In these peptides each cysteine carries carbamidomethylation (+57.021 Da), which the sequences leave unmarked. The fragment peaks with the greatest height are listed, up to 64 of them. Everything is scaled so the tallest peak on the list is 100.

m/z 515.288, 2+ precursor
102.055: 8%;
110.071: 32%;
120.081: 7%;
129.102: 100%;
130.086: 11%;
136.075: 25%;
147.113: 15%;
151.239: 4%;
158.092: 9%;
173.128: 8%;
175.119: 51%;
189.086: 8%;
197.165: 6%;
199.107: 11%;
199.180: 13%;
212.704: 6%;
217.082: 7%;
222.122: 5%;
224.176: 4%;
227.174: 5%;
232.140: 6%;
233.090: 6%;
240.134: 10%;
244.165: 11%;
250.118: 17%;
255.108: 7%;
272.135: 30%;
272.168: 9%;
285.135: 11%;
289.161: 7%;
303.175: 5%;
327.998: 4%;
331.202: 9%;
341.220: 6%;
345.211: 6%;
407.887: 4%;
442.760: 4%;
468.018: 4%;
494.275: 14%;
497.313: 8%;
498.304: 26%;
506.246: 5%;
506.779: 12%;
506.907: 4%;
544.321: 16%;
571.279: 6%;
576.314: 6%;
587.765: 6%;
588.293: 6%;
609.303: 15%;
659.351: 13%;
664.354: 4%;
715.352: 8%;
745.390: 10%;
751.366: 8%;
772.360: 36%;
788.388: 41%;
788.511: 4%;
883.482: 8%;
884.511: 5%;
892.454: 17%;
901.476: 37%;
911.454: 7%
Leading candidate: KLEDQLQR, probability 99%
Formula: C43H76N14O15 | Theoretical neutral mass: 1028.5615 Da | Intensity explained: 24% | Cleavages seen: 6 of 7 | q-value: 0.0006 | Precursor neutral mass: 1028.561 Da
What each peak is:
102.055: 8% imm E;
110.071: 32% unknown;
120.081: 7% unknown;
129.102: 100% unknown;
130.086: 11% unknown;
136.075: 25% unknown;
147.113: 15% unknown;
151.239: 4% unknown;
158.092: 9% y1-NH3;
173.128: 8% unknown;
175.119: 51% y1;
189.086: 8% unknown;
197.165: 6% unknown;
199.107: 11% unknown;
199.180: 13% unknown;
212.704: 6% unknown;
217.082: 7% unknown;
222.122: 5% unknown;
224.176: 4% b2-H2O;
227.174: 5% unknown;
232.140: 6% unknown;
233.090: 6% unknown;
240.134: 10% unknown;
244.165: 11% unknown;
250.118: 17% unknown;
255.108: 7% unknown;
272.135: 30% unknown;
272.168: 9% unknown;
285.135: 11% unknown;
289.161: 7% unknown;
303.175: 5% y2;
327.998: 4% unknown;
331.202: 9% unknown;
341.220: 6% unknown;
345.211: 6% unknown;
407.887: 4% unknown;
442.760: 4% unknown;
468.018: 4% unknown;
494.275: 14% unknown;
497.313: 8% unknown;
498.304: 26% unknown;
506.246: 5% unknown;
506.779: 12% precursor-NH3++;
506.907: 4% unknown;
544.321: 16% y4;
571.279: 6% unknown;
576.314: 6% unknown;
587.765: 6% unknown;
588.293: 6% unknown;
609.303: 15% unknown;
659.351: 13% y5;
664.354: 4% unknown;
715.352: 8% unknown;
745.390: 10% unknown;
751.366: 8% unknown;
772.360: 36% unknown;
788.388: 41% y6;
788.511: 4% unknown;
883.482: 8% unknown;
884.511: 5% unknown;
892.454: 17% unknown;
901.476: 37% y7;
911.454: 7% unknown

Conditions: Sample organism: Mus musculus. Digested with trypsin.